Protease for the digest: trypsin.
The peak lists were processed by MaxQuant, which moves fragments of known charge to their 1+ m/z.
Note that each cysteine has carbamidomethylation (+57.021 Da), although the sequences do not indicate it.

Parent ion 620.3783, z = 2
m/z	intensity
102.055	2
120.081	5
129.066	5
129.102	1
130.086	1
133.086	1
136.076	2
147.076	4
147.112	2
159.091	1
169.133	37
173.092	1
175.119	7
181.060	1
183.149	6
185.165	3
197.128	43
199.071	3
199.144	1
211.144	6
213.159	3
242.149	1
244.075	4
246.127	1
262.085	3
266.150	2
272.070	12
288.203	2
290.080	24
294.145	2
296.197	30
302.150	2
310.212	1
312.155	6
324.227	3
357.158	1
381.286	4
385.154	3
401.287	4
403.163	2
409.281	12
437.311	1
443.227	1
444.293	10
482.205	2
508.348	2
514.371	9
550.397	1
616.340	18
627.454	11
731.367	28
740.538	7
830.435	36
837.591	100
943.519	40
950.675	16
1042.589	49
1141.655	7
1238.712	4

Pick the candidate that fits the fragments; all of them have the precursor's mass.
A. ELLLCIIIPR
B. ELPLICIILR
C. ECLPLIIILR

Answer: C (ECLPLIIILR). A count of matched b and y ions gives 1 for A, 4 for B and 10 for C.

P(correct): 0.99
Marked peaks:
y1: 175.12
y2: 288.20
y3: 401.29
y4: 514.37
y5: 627.45
y6: 740.54
y7: 837.59
y8: 950.68
b2: 290.08
b3: 403.16
b2-H2O: 272.07
b3-H2O: 385.15
b4-H2O: 482.21
a1: 102.06
a2: 262.09
int. LPL: 324.23
int. LPLI: 437.31
int. PLIII: 550.40